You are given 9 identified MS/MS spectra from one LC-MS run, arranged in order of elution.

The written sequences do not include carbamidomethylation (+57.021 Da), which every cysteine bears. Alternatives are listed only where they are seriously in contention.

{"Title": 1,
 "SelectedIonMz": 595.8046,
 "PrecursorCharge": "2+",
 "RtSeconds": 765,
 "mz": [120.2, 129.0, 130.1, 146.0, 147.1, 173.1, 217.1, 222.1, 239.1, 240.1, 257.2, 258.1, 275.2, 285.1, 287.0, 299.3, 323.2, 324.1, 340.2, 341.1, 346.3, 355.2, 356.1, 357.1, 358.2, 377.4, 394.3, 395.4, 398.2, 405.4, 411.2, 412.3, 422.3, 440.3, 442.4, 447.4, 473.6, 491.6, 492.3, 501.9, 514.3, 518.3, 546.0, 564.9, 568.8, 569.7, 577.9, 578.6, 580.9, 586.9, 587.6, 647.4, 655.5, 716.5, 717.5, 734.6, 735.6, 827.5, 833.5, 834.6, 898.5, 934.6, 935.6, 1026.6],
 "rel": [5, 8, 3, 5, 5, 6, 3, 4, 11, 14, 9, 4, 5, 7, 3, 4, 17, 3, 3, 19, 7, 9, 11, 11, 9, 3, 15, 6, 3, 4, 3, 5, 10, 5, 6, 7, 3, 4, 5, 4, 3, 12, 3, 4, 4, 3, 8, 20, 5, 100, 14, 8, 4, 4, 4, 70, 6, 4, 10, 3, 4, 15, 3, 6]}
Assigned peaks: 586.9 = p-H2O²⁺, 734.6 = y7, 341.1 = b3-NH3, 934.6 = y9, 240.1 = b2-NH3, 518.3 = y5, 239.1 = b2-H2O, 833.5 = y8, 358.2 = b3, 257.2 = b2, 647.4 = y6, 447.4 = y4, 346.3 = y3, 735.6 = y7 iso1, 1026.6 = b10-H2O, 147.1 = y1, 440.3 = b4-NH3, 275.2 = y2, 827.5 = b8-H2O, 898.5 = b9-H2O, 340.2 = b3-H2O, 834.6 = y8 iso1, 935.6 = y9 iso1
Top candidate: QQTVSEATAQK
Confidence: secure

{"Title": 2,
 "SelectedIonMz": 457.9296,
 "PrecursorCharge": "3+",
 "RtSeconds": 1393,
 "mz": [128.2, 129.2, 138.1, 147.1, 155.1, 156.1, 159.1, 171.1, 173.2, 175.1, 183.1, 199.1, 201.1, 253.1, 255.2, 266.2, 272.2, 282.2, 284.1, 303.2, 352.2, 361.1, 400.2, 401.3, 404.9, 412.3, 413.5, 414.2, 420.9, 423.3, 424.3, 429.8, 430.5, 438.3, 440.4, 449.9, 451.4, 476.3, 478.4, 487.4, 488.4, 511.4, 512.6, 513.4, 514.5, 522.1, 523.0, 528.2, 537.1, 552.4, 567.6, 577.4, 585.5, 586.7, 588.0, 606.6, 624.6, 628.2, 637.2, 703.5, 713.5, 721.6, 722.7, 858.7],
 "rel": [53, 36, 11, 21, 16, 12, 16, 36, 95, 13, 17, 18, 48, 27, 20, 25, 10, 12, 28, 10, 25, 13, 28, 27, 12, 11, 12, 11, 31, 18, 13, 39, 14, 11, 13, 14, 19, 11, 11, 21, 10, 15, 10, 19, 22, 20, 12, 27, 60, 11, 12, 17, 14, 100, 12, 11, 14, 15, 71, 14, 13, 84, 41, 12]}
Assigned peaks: 586.7 = y10²⁺, 173.2 = a2, 721.6 = y6, 637.2 = y11²⁺, 537.1 = y9²⁺, 201.1 = b2, 722.7 = y6 iso1, 429.8 = y7²⁺, 284.1 = y2, 266.2 = y2-H2O, 487.4 = y8²⁺, 147.1 = y1, 183.1 = b2-H2O, 511.4 = y4, 361.1 = y6²⁺, 282.2 = b3-H2O, 412.3 = y3, 272.2 = a3
Top candidate: VTVVDHPLVQHK
Confidence: secure

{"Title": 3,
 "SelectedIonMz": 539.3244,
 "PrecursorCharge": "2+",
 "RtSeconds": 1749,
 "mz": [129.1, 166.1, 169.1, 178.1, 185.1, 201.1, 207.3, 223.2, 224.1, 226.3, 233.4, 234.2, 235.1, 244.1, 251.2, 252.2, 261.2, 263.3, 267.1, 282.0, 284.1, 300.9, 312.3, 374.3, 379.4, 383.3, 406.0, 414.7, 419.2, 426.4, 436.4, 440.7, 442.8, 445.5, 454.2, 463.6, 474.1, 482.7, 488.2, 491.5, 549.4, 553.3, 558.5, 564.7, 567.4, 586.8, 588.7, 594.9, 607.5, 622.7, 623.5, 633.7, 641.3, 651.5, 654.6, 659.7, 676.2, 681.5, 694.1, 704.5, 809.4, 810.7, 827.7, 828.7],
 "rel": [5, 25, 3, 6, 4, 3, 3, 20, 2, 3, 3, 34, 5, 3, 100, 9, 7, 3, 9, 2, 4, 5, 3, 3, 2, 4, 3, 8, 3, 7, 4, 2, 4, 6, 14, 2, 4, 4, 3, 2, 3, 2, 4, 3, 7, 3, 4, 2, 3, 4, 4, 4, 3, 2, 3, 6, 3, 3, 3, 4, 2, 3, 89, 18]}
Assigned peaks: 251.2 = b2, 827.7 = y8, 223.2 = a2, 828.7 = y8 iso1, 414.7 = y8²⁺, 445.5 = y4, 659.7 = y6, 558.5 = y5, 704.5 = b7, 233.4 = b2-H2O, 374.3 = y3, 810.7 = y8-NH3
Top candidate: LHPATLAINK
Confidence: secure

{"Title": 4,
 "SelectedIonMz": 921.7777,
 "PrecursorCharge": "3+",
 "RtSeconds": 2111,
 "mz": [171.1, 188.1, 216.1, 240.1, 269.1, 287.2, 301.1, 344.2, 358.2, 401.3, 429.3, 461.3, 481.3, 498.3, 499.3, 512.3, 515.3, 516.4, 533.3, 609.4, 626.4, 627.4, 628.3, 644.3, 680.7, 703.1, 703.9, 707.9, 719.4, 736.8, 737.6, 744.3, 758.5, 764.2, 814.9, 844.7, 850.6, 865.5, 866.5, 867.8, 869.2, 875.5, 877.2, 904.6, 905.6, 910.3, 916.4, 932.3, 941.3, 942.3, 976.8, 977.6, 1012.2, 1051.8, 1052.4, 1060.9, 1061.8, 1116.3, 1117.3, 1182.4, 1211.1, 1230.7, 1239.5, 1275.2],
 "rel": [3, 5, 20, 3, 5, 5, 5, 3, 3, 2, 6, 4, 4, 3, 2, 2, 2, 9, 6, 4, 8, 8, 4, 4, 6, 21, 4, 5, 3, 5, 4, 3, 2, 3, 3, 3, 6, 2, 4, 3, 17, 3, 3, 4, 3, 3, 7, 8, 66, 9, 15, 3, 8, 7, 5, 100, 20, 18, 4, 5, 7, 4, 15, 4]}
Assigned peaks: 1060.9 = y22²⁺, 941.3 = y19²⁺, 216.1 = b2, 1239.5 = y26²⁺, 976.8 = y20²⁺, 516.4 = b6, 1012.2 = y21²⁺, 429.3 = y4-NH3, 1182.4 = y24²⁺, 287.2 = b3, 188.1 = a2, 644.3 = b7, 344.2 = b4, 401.3 = b5
Top candidate: NTAGGDQPAAPGTVGAMNAAGHDQKLGEK
Confidence: probable

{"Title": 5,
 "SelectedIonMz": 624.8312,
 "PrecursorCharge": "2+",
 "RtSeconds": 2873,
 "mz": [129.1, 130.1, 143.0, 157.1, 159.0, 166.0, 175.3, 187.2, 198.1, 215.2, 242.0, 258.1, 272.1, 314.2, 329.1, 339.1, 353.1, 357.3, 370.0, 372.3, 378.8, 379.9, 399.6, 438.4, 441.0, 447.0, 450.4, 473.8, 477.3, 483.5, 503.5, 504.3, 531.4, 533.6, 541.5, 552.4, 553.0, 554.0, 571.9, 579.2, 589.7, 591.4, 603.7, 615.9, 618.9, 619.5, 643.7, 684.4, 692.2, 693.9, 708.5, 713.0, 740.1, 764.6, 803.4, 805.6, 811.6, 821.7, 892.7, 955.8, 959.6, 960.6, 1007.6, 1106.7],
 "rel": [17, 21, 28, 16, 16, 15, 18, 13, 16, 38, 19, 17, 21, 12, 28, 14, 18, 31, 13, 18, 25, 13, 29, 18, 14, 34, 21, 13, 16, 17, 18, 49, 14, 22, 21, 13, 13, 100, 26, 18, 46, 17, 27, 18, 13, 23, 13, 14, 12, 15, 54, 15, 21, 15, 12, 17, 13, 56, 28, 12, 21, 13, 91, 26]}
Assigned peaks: 554.0 = y9²⁺, 1007.6 = y8, 821.7 = y6, 708.5 = y5, 504.3 = y8²⁺, 589.7 = y10²⁺, 447.0 = y7²⁺, 357.3 = b4, 892.7 = y7, 1106.7 = y9, 541.5 = b6, 450.4 = y3, 615.9 = p-H2O²⁺, 129.1 = y1-H2O
Top candidate: AAVDALEERFK
Confidence: secure

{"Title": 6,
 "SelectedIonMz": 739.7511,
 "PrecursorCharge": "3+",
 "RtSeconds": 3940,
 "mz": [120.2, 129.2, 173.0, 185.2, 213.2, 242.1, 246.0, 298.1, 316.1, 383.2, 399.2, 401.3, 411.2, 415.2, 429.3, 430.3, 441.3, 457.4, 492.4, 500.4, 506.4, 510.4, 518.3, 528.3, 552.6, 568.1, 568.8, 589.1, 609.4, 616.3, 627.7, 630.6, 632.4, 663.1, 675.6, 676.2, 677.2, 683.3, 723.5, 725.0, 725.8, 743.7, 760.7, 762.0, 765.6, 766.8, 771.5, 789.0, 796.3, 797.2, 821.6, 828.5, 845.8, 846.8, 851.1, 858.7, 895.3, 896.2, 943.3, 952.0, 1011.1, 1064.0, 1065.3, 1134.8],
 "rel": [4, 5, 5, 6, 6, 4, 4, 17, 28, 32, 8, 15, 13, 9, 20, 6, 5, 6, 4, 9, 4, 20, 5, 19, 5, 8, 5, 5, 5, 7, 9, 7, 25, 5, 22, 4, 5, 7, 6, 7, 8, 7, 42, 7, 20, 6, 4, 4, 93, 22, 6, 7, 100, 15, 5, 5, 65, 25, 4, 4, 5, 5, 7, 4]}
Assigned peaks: 845.8 = y18²⁺, 796.3 = y17²⁺, 895.3 = y19²⁺, 760.7 = y16²⁺, 383.2 = y7²⁺, 316.1 = b3, 675.6 = y14²⁺, 429.3 = b4, 510.4 = b5-H2O, 765.6 = y7, 528.3 = b5, 298.1 = b3-H2O, 401.3 = a4, 411.2 = b4-H2O, 500.4 = a5, 568.1 = y11²⁺, 725.0 = y15²⁺, 609.4 = b6-H2O, 1134.8 = y11
Top candidate: EADIVVAAVSGAAGLKPTHAALR
Confidence: secure

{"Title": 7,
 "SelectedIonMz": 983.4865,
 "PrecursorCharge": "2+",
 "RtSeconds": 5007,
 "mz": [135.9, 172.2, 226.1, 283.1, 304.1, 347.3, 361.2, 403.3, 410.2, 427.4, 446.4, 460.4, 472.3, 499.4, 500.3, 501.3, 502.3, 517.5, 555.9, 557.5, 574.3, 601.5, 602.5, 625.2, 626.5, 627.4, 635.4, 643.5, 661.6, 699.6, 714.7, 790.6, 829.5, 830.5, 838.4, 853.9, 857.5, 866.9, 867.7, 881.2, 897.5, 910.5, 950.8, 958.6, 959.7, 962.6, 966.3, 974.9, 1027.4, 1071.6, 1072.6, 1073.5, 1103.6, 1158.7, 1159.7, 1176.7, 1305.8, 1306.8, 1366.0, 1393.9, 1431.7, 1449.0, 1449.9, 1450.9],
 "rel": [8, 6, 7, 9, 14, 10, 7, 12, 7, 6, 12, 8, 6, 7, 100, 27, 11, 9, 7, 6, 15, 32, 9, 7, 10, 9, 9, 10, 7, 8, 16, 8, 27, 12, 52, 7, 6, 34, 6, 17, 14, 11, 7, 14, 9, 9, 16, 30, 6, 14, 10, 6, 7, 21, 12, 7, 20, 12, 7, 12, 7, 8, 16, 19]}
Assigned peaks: 500.3 = y4, 838.4 = y15²⁺, 866.9 = y16²⁺, 601.5 = y5, 974.9 = p-H2O²⁺, 501.3 = y4 iso1, 829.5 = y7, 1158.7 = y10, 1305.8 = y11, 714.7 = y6, 1449.9 = y13, 574.3 = b6, 304.1 = y2, 1071.6 = y9, 958.6 = y8, 830.5 = y7 iso1, 1306.8 = y11 iso1, 403.3 = y3, 1159.7 = y10 iso1, 1072.6 = y9 iso1, 643.5 = b7-H2O, 602.5 = y5 iso1, 959.7 = y8 iso1, 517.5 = b5, 790.6 = b8-H2O, 661.6 = b7, 1431.7 = y13-H2O, 361.2 = a4, 499.4 = b5-H2O, 857.5 = y16-H2O²⁺, 557.5 = b6-NH3
Top candidate: FSGPQGSFSLEDLTPVER
Confidence: secure

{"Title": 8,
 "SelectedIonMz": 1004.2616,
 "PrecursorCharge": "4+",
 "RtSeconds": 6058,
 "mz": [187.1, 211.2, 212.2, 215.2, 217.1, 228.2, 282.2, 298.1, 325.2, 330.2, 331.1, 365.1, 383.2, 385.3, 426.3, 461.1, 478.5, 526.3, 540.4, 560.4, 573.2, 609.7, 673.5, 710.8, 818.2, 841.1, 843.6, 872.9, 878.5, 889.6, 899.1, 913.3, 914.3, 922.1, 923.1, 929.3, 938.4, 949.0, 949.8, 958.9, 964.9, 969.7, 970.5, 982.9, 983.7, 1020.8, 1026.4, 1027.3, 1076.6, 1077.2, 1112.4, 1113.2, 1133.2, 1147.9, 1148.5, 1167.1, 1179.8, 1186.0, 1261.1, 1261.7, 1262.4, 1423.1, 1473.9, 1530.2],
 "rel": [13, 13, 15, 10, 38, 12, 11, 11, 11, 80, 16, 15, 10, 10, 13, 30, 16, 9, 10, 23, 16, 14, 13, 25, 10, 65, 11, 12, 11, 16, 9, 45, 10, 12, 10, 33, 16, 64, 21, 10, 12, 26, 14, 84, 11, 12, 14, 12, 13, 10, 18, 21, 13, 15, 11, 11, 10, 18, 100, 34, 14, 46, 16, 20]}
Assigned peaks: 1261.1 = y24²⁺, 982.9 = b19²⁺ or y28³⁺, 330.2 = b3, 841.1 = y24³⁺, 949.0 = y27³⁺, 1423.1 = y27²⁺, 913.3 = y17²⁺, 217.1 = b2, 461.1 = b4, 969.7 = y18²⁺, 1530.2 = y29²⁺, 1112.4 = y21²⁺ or y10-NH3, 938.4 = b9-H2O, 1147.9 = y22²⁺, 1026.4 = y19²⁺, 1076.6 = y20²⁺, 878.5 = y25³⁺
Top candidate: SELMPLATIITPNLPEAATLLDEGEAGHENEAVAQGRR
Confidence: probable

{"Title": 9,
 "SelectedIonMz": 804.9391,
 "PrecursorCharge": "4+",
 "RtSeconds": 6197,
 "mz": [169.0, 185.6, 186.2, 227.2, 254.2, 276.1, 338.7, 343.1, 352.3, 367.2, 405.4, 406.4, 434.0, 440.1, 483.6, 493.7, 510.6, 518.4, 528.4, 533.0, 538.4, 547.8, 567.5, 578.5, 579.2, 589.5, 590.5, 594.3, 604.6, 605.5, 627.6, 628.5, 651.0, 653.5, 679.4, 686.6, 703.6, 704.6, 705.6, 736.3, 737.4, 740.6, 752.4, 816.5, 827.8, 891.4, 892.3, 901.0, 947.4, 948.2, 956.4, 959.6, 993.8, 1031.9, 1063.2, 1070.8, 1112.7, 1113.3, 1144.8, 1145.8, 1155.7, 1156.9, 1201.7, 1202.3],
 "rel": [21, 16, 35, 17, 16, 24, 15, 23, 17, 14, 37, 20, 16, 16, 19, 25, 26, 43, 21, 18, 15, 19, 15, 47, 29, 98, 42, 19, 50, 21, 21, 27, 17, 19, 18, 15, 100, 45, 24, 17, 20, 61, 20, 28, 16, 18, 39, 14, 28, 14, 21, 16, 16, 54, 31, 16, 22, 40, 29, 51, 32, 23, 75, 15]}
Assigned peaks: 703.6 = y6, 589.5 = y5, 740.6 = b7, 1031.9 = b19²⁺, 604.6 = b12²⁺, 578.5 = y10²⁺, 704.6 = y6 iso1, 518.4 = y4, 590.5 = y5 iso1, 892.3 = y15²⁺, 405.4 = y3, 186.2 = b2, 1155.7 = y10, 1063.2 = y18²⁺, 1144.8 = b21²⁺, 816.5 = y7, 1156.9 = y10 iso1, 1112.7 = y19²⁺, 956.4 = y16²⁺, 528.4 = b5, 627.6 = b6, 352.3 = y6²⁺, 993.8 = b10
Top candidate: GKITQVIGPVVDVQFDDHLPEILNALETR
Confidence: secure

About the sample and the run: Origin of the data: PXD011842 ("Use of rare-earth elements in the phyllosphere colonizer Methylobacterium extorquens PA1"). Material from Methylorubrum extorquens PA1 was analysed. Recorded for this sample: strain: PA1; material: bacterial cells. Protease: trypsin. These are HCD spectra acquired on Orbitrap Fusion. Expect fragment mass errors of up to 0.5 m/z.